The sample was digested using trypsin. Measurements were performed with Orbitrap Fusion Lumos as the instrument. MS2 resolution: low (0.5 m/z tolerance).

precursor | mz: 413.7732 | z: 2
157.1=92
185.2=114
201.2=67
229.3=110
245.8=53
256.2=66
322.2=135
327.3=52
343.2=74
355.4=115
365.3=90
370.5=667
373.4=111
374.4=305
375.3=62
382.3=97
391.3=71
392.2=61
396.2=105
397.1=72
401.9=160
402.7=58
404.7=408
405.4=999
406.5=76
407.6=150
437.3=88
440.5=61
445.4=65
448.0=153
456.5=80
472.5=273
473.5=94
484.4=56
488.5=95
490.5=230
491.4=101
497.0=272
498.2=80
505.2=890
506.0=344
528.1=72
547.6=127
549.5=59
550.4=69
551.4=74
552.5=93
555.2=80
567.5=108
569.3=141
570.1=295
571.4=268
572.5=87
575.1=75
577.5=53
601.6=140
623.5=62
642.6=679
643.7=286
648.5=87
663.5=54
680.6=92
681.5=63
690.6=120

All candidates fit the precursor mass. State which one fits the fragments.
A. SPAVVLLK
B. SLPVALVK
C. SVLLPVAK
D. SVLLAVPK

(A)

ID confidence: very high, 99%
Annotated peaks: y6 = 642.6, y7++ = 370.5, precursor-H2O++ = 404.7, y6 isotope = 643.7, y4 = 472.5, y5 = 571.4, b4 or y3-H2O = 355.4, b2 = 185.2, y3 = 373.4, b6 = 567.5, y4 isotope = 473.5, b7 = 680.6, a2 = 157.1, y5 isotope = 572.5, b3 = 256.2, b6-H2O = 549.5, a4 = 327.3